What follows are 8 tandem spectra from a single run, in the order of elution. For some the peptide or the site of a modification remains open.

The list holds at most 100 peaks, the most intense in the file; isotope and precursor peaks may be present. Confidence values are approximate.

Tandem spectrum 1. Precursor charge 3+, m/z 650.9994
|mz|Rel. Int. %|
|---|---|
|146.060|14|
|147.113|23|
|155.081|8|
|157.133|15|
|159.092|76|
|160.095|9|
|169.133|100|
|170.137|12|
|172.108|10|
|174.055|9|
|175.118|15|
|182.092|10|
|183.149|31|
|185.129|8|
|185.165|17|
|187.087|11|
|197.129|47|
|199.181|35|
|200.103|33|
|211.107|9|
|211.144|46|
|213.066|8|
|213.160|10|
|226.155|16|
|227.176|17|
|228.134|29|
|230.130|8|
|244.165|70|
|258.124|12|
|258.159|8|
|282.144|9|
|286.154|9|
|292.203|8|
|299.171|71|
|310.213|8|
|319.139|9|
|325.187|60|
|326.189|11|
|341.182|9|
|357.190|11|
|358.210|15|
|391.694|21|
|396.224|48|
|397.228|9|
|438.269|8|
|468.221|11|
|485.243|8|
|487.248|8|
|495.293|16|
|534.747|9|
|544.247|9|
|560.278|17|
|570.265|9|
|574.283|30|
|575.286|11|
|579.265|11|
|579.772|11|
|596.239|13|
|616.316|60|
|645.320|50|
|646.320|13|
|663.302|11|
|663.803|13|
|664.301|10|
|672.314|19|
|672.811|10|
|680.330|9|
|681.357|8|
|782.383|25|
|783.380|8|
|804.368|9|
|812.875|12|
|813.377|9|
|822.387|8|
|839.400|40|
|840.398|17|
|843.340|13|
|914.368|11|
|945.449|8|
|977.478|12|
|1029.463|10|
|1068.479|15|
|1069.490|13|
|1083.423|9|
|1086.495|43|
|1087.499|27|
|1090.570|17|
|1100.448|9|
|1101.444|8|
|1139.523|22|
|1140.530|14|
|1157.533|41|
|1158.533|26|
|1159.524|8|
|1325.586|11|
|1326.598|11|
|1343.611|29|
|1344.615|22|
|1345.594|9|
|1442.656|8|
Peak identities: 147.113 y_1 +K, 244.165 y_2 +P, 358.210 y_3 +N, 487.248 y_4 +E, 574.283 y_5 +S, 645.320 y_6 +A, 782.383 y_7 +H, 391.694 y_7(2+), 839.400 y_8 +G, 1029.463 y_9 +W[+3.9949], 1086.495 y_10 +G, 1157.533 y_11 +A, 579.265 y_11(2+), 1343.611 y_12 +W, 672.314 y_12(2+), 211.144 b_2 +IP, 310.213 b_3 +V, 438.269 b_4 +Q, 226.155 y_2-18, 341.182 y_3-17, 1068.479 y_10-18, 534.747 y_10-18(2+), 1139.523 y_11-18, 570.265 y_11-18(2+), 663.302 y_12-18(2+), 663.803 y_12-17(2+), 812.875 y_15-17(2+), 292.203 b_3-18, 183.149 a_2, 169.133 int(PV-28), 172.108 int(QA-28), 197.129 int(PV), 200.103 int(QA), 228.134 int(VQ), 230.130 int(WA-28), 258.124 int(WA), 258.159 int(VW-28), 286.154 int(VW), 299.171 int(VQA), 319.139 int(AGW[+3.9949]), 325.187 int(PVQ), 357.190 int(AVW), 396.224 int(PVQA), 495.293 int(PVQAV), 159.092 immonium W, 160.095 immonium W M+1, 170.137 int(PV-28) M+1, 326.189 int(PVQ) M+1, 397.228 int(PVQA) M+1, 575.286 y_5 M+1, 579.772 y_11(2+) M+1, 646.320 y_6 M+1, 664.301 y_12-17(2+) M+1, 672.811 y_12(2+) M+1, 783.380 y_7 M+1, 813.377 y_15-17(2+) M+1, 840.398 y_8 M+1, 1069.490 y_10-18 M+1, 1087.499 y_10 M+1, 1140.530 y_11-18 M+1, 1158.533 y_11 M+1, 1344.615 y_12 M+1
Best match: IPVQAVWAGW[+3.9949]GHASENPK
Estimated confidence: 0.90
Share of listed intensity explained: 75%
Cleavages seen: 15 of 17

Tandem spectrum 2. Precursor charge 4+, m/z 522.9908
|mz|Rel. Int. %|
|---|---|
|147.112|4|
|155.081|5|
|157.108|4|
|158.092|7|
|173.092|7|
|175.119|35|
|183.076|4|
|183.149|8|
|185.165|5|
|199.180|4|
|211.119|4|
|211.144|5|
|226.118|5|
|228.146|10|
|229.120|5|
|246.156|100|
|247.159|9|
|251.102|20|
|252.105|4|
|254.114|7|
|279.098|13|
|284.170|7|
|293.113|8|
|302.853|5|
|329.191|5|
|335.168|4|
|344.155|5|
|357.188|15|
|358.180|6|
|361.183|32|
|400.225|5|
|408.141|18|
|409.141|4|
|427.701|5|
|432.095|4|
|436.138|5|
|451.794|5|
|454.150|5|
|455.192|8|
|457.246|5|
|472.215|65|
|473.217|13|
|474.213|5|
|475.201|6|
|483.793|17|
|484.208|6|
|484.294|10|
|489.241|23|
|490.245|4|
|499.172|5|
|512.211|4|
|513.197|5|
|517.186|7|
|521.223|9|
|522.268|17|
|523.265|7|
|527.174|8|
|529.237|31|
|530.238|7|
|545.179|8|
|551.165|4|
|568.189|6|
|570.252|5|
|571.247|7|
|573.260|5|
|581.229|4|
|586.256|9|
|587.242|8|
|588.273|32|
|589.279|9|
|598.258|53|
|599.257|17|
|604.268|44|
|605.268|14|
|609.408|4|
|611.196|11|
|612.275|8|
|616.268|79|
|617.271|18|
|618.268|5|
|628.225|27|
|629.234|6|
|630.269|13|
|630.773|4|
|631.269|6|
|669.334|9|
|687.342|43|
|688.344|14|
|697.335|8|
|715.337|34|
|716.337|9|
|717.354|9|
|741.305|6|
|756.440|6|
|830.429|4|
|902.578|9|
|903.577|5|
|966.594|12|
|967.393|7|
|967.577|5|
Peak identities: 175.119 y_1 +R, 246.156 y_2 +A, 361.183 y_3 +D, 489.241 y_4 +Q, 604.268 y_5 +D, 717.354 y_6 +I, 830.429 y_7 +L, 228.146 b_2 +RA, 357.188 b_3 +E, 472.215 b_4 +D, 529.237 b_5 +G, 616.268 b_6 +S, 715.337 b_7 +V, 484.208 b_9(2+) +ID[+23.9581], 157.108 y_1-18, 158.092 y_1-17, 344.155 y_3-17, 586.256 y_5-18, 587.242 y_5-17, 211.119 b_2-17, 455.192 b_4-17, 512.211 b_5-17, 598.258 b_6-18, 475.201 b_9-18(2+), 329.191 a_3, 588.273 a_6, 687.342 a_7, 229.120 int(ID), 293.113 int(YE), 432.095 int(D[+23.9581]YE), 545.179 int(ID[+23.9581]YE), 247.159 y_2 M+1, 473.217 b_4 M+1, 490.245 y_4 M+1, 530.238 b_5 M+1, 589.279 a_6 M+1, 599.257 b_6-18 M+1, 605.268 y_5 M+1, 617.271 b_6 M+1, 618.268 b_6 M+2, 688.344 a_7 M+1, 716.337 b_7 M+1
Best match: RAEDGSVIDYELIDQDAR plus an aluminium ion in place of three protons (+23.958 Da), site not determined
Estimated confidence: 0.90
Species: Homo sapiens

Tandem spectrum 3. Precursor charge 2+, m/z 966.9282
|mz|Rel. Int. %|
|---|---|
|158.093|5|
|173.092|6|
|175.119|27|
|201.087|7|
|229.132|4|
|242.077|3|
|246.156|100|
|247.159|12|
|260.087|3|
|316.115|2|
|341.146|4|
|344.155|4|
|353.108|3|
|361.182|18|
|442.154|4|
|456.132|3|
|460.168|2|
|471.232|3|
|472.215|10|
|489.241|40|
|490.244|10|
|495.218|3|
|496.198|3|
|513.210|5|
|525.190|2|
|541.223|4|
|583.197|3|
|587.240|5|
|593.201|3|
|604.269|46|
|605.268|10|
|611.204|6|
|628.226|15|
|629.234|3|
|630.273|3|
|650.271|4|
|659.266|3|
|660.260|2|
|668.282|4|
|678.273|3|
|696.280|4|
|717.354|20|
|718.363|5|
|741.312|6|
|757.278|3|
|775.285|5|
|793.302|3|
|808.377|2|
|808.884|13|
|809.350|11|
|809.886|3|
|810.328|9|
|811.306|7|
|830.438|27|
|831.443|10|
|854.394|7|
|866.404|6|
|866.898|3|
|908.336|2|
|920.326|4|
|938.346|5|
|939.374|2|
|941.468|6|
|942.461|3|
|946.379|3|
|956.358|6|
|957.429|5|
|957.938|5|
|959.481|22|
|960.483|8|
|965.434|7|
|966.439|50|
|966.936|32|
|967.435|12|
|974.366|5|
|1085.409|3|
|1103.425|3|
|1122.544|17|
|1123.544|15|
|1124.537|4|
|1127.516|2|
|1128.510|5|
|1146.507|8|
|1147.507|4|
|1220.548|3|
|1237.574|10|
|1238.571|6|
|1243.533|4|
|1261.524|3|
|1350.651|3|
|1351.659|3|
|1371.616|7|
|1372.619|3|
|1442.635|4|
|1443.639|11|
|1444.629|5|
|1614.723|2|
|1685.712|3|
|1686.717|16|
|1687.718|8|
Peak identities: no ion series assigned
Best match: no reliable match

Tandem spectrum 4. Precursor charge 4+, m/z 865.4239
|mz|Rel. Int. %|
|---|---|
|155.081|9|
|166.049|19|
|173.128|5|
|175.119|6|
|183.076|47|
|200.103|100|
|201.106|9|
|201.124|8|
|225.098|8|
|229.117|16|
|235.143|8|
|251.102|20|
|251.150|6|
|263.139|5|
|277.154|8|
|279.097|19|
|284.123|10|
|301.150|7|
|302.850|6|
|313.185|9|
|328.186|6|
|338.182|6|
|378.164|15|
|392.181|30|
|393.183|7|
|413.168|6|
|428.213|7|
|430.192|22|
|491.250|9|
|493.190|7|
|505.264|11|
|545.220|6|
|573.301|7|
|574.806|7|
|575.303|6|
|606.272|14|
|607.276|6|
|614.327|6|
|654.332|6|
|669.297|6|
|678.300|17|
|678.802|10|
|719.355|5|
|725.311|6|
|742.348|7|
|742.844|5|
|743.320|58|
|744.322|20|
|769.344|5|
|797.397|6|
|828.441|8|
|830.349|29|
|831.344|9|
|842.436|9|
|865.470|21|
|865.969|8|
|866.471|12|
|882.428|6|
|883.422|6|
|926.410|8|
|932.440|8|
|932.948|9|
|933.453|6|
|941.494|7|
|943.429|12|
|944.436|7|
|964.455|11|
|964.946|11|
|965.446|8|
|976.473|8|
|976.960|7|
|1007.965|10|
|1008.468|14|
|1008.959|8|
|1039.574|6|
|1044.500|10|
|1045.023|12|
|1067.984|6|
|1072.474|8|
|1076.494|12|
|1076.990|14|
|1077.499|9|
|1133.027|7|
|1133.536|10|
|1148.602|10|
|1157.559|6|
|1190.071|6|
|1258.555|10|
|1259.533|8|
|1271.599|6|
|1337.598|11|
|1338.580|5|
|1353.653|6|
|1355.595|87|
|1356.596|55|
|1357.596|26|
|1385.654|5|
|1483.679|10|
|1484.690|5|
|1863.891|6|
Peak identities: 301.150 y_3 +N[-17.0265]GK, 430.192 y_4 +E, 545.220 y_5 +D, 743.320 y_7 +PT, 830.349 y_8 +S, 943.429 y_9 +L, 1072.474 y_10 +E, 1258.555 y_12 +GE, 1355.595 y_13 +P, 678.300 y_13(2+), 1483.679 y_14 +K, 742.348 y_14(2+), 964.455 y_18(2+), 1007.965 y_19(2+) +S, 1076.494 y_20(2+) +H, 1133.027 y_21(2+) +I, 200.103 b_2 +AQ, 313.185 b_3 +L, 428.213 b_4 +D, 284.123 y_3-17, 413.168 y_4-17, 725.311 y_7-18, 926.410 y_9-17, 1337.598 y_13-18, 1338.580 y_13-17, 669.297 y_13-18(2+), 1863.891 y_18-64, 1044.500 y_20-64(2+), 1067.984 y_20-17(2+), 183.076 b_2-17, 155.081 int(PG), 173.128 int(SL-28), 201.124 int(SL), 225.098 int(HS), 229.117 int(LD), 235.143 int(YV-28), 251.102 int(DY-28), 251.150 int(IH), 263.139 int(YV), 277.154 int(LY), 279.097 int(DY), 328.186 int(VDL), 338.182 int(IHS), 378.164 int(DYV), 392.181 int(LDY), 491.250 int(LDYV), 493.190 int(DYVD), 505.264 int(DLYL), 573.301 int(PM[+15.9949]SLK), 201.106 b_2 M+1, 393.183 int(LDY) M+1, 678.802 y_13(2+) M+1, 742.844 y_14(2+) M+1, 744.322 y_7 M+1, 944.436 y_9 M+1, 1008.468 y_19(2+) M+1, 1076.990 y_20(2+) M+1, 1077.499 y_20(2+) M+2, 1133.536 y_21(2+) M+1, 1356.596 y_13 M+1, 1357.596 y_13 M+2, 1484.690 y_14 M+1
Best match: AQLDYVDLYLIHSPM[+15.9949]SLKPGEELSPTDEN[-17.0265]GK
Estimated confidence: 0.70
Other contenders: another sequence or form, 0.30

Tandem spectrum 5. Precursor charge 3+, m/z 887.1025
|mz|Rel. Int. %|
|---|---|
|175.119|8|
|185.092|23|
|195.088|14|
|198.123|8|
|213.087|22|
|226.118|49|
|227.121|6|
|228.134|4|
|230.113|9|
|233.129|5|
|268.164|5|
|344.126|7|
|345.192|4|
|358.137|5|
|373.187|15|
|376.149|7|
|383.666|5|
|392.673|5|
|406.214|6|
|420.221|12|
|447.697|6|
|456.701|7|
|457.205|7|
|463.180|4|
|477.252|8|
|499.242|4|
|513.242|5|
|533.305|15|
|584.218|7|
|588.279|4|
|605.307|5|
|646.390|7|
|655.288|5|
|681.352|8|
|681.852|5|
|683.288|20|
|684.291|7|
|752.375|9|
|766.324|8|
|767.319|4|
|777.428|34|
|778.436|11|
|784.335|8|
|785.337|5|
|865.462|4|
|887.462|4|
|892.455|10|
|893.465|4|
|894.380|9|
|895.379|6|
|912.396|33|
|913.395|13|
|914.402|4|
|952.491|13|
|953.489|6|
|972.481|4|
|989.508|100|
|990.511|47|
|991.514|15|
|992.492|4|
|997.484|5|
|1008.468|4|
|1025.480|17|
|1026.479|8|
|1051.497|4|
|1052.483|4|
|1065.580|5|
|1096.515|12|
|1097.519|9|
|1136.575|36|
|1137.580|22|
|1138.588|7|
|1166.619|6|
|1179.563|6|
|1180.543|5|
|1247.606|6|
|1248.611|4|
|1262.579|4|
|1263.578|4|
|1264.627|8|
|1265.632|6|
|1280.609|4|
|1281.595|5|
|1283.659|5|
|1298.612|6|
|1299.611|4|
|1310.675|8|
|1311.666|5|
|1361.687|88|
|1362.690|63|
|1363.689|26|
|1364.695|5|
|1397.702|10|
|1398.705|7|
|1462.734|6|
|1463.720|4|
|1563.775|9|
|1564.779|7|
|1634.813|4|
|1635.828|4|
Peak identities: 175.119 y_1 +R, 420.221 y_4 +SAS, 533.305 y_5 +L, 646.390 y_6 +I, 777.428 y_7 +M, 892.455 y_8 +D, 989.508 y_9 +P, 1136.575 y_10 +F, 1264.627 y_11 +Q, 1361.687 y_12 +P, 681.352 y_12(2+), 1462.734 y_13 +T, 1563.775 y_14 +T, 1634.813 y_15 +A, 195.088 b_2 +GH, 584.218 b_5 +NGW[+31.9898], 683.288 b_6 +V, 784.335 b_7 +T, 392.673 b_7(2+), 912.396 b_8 +Q, 456.701 b_8(2+), 1025.480 b_9 +I, 513.242 b_9(2+), 1096.515 b_10 +A, 1298.612 b_12 +TT, 972.481 y_9-17, 1247.606 y_11-17, 865.462 y_16-18(2+), 766.324 b_7-18, 767.319 b_7-17, 383.666 b_7-18(2+), 894.380 b_8-18, 447.697 b_8-18(2+), 1179.563 b_11-18, 1180.543 b_11-17, 1280.609 b_12-18, 1281.595 b_12-17, 997.484 a_9, 185.092 int(PD-28), 198.123 int(PQ-28), 213.087 int(PD), 226.118 int(PQ), 230.113 int(TQ), 344.126 int(PDM), 373.187 int(PQF), 227.121 int(PQ) M+1, 457.205 b_8(2+) M+1, 681.852 y_12(2+) M+1, 684.291 b_6 M+1, 778.436 y_7 M+1, 785.337 b_7 M+1, 893.465 y_8 M+1, 895.379 b_8-18 M+1, 913.395 b_8 M+1, 914.402 b_8 M+2, 990.511 y_9 M+1, 991.514 y_9 M+2, 1026.479 b_9 M+1, 1097.519 b_10 M+1, 1137.580 y_10 M+1, 1138.588 y_10 M+2, 1248.611 y_11-17 M+1, 1265.632 y_11 M+1, 1299.611 b_12 M+1, 1362.690 y_12 M+1, 1363.689 y_12 M+2, 1364.695 y_12 M+3, 1564.779 y_14 M+1, 1635.828 y_15 M+1
Best match: GHNGW[+31.9898]VTQIATTPQFPDMILSASR
Estimated confidence: 0.85
Other contenders: another sequence or form, 0.15
Share of listed intensity explained: 85%
Cleavages seen: 18 of 23
Species: Homo sapiens

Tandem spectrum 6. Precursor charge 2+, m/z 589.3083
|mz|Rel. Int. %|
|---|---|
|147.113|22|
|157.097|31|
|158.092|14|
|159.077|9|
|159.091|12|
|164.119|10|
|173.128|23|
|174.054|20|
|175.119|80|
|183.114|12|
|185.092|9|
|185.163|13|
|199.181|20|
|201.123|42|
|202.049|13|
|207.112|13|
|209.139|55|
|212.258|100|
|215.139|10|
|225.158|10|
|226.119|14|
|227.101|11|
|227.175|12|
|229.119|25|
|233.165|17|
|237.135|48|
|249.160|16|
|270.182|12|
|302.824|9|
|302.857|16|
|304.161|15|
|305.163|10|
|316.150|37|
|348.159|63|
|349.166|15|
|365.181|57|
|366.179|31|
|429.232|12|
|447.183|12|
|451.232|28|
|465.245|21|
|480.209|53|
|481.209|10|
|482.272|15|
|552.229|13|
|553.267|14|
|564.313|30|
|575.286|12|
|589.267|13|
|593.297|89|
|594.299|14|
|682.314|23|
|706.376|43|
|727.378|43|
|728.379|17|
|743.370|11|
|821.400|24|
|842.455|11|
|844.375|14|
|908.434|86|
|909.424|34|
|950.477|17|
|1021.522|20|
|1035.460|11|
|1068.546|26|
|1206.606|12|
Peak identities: 147.113 y_1 +K, 365.181 y_2 +W[+31.9898], 480.209 y_3 +D, 593.297 y_4 +L, 706.376 y_5 +I, 821.400 y_6 +D, 908.434 y_7 +S, 1021.522 y_8 +I, 157.097 b_2 +GV, 270.182 b_3 +I, 348.159 y_2-17, 575.286 y_4-18, 316.150 int(ISD), 429.232 int(ISDI), 159.091 immonium W, 349.166 y_2-17 M+1, 481.209 y_3 M+1, 594.299 y_4 M+1
Best match: GVISDILDW[+31.9898]K
Estimated confidence: 0.90
Share of listed intensity explained: 37%
Cleavages seen: 8 of 9
Species: Homo sapiens

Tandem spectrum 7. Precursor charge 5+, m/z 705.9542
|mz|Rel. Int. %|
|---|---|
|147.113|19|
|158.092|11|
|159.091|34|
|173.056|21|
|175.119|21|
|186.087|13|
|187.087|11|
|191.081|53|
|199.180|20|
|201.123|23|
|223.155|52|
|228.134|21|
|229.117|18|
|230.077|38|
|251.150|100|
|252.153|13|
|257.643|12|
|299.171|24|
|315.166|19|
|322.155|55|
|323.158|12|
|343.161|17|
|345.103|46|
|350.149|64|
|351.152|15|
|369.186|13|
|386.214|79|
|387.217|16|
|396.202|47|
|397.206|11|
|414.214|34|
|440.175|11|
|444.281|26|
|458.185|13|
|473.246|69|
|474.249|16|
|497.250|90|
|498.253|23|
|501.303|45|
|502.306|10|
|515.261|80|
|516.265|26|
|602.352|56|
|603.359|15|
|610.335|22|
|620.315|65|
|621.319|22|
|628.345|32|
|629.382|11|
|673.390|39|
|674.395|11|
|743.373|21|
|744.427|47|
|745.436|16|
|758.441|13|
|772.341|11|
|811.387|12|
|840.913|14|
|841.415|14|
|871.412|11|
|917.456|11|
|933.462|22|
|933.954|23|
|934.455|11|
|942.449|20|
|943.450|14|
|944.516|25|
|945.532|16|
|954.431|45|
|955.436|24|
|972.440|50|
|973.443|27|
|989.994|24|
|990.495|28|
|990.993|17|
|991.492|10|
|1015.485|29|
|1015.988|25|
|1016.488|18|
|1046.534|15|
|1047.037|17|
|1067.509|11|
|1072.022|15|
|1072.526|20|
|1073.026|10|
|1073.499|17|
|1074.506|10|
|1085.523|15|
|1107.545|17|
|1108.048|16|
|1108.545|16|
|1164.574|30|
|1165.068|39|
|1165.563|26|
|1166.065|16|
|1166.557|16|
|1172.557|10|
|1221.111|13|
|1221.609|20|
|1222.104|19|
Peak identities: 147.113 y_1 +K, 444.281 y_4 +PSI, 501.303 y_5 +G, 602.352 y_6 +T, 673.390 y_7 +A, 744.427 y_8 +A, 1015.485 y_18(2+), 1072.022 y_19(2+) +L, 1107.545 y_20(2+) +A, 1164.574 y_21(2+) +N, 1221.111 y_22(2+) +I, 251.150 b_2 +HL, 414.214 b_3 +Y, 515.261 b_4 +T, 628.345 b_5 +L, 743.373 b_6 +D, 972.440 b_9 +GGD, 1085.523 b_10 +I, 396.202 b_3-18, 497.250 b_4-18, 610.335 b_5-18, 954.431 b_9-18, 1067.509 b_10-18, 223.155 a_2, 386.214 a_3, 158.092 int(NA-28), 173.056 int(DG), 186.087 int(NA), 201.123 int(SI), 228.134 int(IN), 229.117 int(LD), 230.077 int(DGG), 299.171 int(INA), 343.161 int(LDGG), 345.103 int(DGGD), 159.091 immonium W, 252.153 b_2 M+1, 387.217 a_3 M+1, 397.206 b_3-18 M+1, 498.253 b_4-18 M+1, 502.306 y_5 M+1, 516.265 b_4 M+1, 603.359 y_6 M+1, 674.395 y_7 M+1, 745.436 y_8 M+1, 955.436 b_9-18 M+1, 973.443 b_9 M+1, 1015.988 y_18(2+) M+1, 1016.488 y_18(2+) M+2, 1072.526 y_19(2+) M+1, 1073.026 y_19(2+) M+2, 1108.048 y_20(2+) M+1, 1108.545 y_20(2+) M+2, 1165.068 y_21(2+) M+1, 1165.563 y_21(2+) M+2, 1166.065 y_21(2+) M+3, 1221.609 y_22(2+) M+1, 1222.104 y_22(2+) M+2
Best match: HLYTLDGGDIINALCFSPNRYW[+15.9949]LCAATGPSIK
Estimated confidence: 0.70
Other contenders: HLYTLDGGDIINALCFSP[+15.9949]NRYWLCAATGPSIK, 0.05; another sequence or form, 0.25

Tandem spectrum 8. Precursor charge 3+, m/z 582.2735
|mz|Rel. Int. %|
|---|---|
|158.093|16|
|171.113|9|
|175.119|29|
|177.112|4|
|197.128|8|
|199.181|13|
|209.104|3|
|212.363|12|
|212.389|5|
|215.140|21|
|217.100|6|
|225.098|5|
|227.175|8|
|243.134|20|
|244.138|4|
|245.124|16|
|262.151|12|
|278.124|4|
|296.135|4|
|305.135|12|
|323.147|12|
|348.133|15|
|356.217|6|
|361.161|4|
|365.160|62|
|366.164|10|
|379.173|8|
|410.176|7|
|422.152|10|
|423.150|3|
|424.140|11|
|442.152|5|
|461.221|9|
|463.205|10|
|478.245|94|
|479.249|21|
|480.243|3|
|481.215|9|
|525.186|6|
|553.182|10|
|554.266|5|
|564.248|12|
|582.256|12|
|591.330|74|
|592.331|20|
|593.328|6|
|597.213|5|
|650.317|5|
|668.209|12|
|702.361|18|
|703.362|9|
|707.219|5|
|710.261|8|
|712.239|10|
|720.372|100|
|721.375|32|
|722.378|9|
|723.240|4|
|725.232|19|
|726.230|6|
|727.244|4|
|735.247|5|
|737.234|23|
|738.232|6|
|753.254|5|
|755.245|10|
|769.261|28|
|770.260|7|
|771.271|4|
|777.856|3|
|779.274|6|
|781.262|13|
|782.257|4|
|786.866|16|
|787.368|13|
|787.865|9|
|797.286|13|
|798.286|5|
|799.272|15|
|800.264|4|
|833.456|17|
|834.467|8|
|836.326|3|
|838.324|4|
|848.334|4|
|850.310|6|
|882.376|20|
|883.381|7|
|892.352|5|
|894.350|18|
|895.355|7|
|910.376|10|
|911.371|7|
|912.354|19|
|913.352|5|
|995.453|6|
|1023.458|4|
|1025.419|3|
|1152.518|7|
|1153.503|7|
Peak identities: 175.119 y_1 +R, 262.151 y_2 +S, 365.160 y_3 +C, 478.245 y_4 +I, 591.330 y_5 +I, 720.372 y_6 +E, 833.456 y_7 +I, 171.113 b_2 +GL, 597.213 b_6, 712.239 b_7 +D, 799.272 b_8 +S, 912.354 b_9 +L, 158.093 y_1-17, 245.124 y_2-17, 348.133 y_3-17, 461.221 y_4-17, 702.361 y_6-18, 781.262 b_8-18, 894.350 b_9-18, 771.271 a_8, 199.181 int(LI-28), 215.140 int(IE-28), 217.100 int(IC), 227.175 int(LI), 243.134 int(IE), 356.217 int(LIE), 244.138 int(IE) M+1, 366.164 y_3 M+1, 479.249 y_4 M+1, 592.331 y_5 M+1, 703.362 y_6-18 M+1, 721.375 y_6 M+1, 722.378 y_6 M+2, 895.355 b_9-18 M+1, 913.352 b_9 M+1
Best match: GLGTDEDSLIEIICSR with an aluminium ion in place of three protons (+23.958 Da) (unlocalised)
Estimated confidence: 0.90

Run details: The sample derives from Homo sapiens. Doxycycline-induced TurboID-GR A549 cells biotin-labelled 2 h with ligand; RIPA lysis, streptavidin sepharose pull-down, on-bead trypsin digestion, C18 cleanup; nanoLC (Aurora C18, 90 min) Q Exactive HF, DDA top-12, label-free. The sample: strain: A549; material: cells; extract: streptavidin pull-down of biotinylated proteins. Digestion: trypsin. Fragmentation by HCD; spectra measured on Q Exactive HF.